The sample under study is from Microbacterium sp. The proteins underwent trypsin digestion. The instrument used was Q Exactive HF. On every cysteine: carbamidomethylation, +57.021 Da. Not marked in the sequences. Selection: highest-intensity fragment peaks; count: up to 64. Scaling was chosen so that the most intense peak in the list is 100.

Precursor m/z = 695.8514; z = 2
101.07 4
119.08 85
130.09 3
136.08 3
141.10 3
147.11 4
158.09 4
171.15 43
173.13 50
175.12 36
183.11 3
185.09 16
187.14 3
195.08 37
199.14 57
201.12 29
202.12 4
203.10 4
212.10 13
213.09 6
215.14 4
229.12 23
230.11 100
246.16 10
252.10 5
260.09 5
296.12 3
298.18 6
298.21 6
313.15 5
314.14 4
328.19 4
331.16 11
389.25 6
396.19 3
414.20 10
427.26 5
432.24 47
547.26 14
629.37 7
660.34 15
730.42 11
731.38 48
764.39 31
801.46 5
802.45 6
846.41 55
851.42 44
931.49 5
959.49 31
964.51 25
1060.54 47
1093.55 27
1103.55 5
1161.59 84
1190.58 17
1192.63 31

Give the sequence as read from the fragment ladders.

Neutral precursor mass: 1389.688 Da, from m/z 695.8514 at charge 2+.

y ions: C-terminus first, starting mass water plus a proton (19.018):
y1 175.12: +156.10 = R
y2 246.16: +71.04 = A
y3 432.24: +186.08 = W
y4 547.26: +115.02 = D
y5 660.34: +113.08 = L/I
y6 731.38: +71.04 = A
y7 846.41: +115.03 = D
y8 959.49: +113.08 = L/I
y9 1060.54: +101.05 = T
y10 1161.59: +101.05 = T
Difference between MH+ and the last y ion: 229.11 = a gap that may be Q + T (this step gives no order)

b series (read from the N-terminus; start 1.007, a proton):
b2 230.11: +229.10 = a gap that may be Q + T (this step gives no order)
b3 331.16: +101.05 = T

What the steps support is {229.10}TTLDALDWAR; they leave the rest open. I and L are not distinguished.

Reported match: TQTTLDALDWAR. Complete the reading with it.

Gap 229.10 -> TQ (229.106)
Calculated mass 1389.689 Da; observed 1389.688 Da.

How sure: firm
Fragment ions:
  101.07 Imm-Q
  158.09 y1-NH3
  175.12 y1
  185.09 internal TT-H2O
  187.14 internal TL-CO
  201.12 internal LD-CO
  202.12 a2
  203.10 internal TT
  212.10 b2-H2O
  213.09 b2-NH3
  215.14 internal TL
  229.12 internal LD
  230.11 b2
  246.16 y2
  313.15 b3-H2O
  314.14 b3-NH3
  331.16 b3
  414.20 b4-H2O
  432.24 y3
  547.26 y4
  660.34 y5
  731.38 y6
  846.41 y7
  959.49 y8
  1060.54 y9
  1161.59 y10